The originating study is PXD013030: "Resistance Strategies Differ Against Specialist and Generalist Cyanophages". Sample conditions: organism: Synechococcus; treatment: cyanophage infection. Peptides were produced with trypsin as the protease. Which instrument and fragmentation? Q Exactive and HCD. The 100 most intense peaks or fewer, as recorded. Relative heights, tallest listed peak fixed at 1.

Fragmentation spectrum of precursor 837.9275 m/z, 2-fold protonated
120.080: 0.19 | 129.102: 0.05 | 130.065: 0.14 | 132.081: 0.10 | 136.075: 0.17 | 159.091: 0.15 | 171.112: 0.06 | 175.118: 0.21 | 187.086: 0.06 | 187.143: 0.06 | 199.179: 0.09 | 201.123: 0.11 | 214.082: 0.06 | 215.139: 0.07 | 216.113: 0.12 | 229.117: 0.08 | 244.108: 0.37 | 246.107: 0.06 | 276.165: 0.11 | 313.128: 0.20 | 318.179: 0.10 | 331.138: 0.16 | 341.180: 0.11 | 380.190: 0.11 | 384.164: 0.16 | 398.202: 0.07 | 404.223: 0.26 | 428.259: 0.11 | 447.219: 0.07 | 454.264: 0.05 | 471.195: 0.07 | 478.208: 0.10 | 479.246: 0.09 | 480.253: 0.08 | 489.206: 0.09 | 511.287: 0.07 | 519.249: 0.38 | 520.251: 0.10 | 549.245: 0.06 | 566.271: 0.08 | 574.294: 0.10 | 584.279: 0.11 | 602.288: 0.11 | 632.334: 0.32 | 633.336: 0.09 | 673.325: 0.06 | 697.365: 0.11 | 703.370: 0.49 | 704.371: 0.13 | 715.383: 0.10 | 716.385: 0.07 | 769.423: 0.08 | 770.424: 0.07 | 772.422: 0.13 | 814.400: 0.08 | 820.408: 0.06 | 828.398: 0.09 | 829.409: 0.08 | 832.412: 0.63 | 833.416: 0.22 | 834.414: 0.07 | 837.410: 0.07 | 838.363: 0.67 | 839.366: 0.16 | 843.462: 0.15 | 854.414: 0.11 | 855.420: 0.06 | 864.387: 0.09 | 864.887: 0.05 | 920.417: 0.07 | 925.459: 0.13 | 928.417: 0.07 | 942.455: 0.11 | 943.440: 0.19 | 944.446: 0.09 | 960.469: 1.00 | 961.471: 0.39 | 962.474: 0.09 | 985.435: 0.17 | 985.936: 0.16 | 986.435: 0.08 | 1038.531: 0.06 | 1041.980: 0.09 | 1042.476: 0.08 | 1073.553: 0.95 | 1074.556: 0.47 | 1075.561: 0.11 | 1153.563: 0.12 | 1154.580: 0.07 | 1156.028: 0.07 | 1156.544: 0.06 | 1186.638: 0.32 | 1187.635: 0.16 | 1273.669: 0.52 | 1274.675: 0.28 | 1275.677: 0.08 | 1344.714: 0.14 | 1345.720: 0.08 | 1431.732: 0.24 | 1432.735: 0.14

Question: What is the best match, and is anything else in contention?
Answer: GWSASLLQEALDQTR
Probability: 99%

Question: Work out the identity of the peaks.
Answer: 175.118 y1, 276.165 y2, 404.223 y3, 519.249 y4, 632.334 y5, 703.370 y6, 832.412 y7, 960.469 y8, 1073.553 y9, 1186.638 y10, 1273.669 y11, 1344.714 y12, 1431.732 y13, 244.108 b2, 331.138 b3, 489.206 b5, 602.288 b6, 814.400 y7-H2O, 942.455 y8-H2O, 943.440 y8-NH3, 313.128 b3-H2O, 384.164 b4-H2O, 471.195 b5-H2O, 584.279 b6-H2O, 697.365 b7-H2O, 216.113 a2, 574.294 a6, 201.123 internal-SL, 229.117 internal-LD, 246.107 internal-SAS, 159.091 imm W, 520.251 y4 13C, 633.336 y5 13C, 704.371 y6 13C, 833.416 y7 13C, 834.414 y7 13C2, 944.446 y8-NH3 13C, 961.471 y8 13C, 962.474 y8 13C2, 1074.556 y9 13C, 1075.561 y9 13C2, 1187.635 y10 13C, 1274.675 y11 13C, 1275.677 y11 13C2, 1345.720 y12 13C, 1432.735 y13 13C

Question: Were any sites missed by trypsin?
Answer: Missed sites: 0.

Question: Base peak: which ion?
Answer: The annotation at m/z 960.469 is y8, which stands for the last 8 residues (QEALDQTR), charge 1+.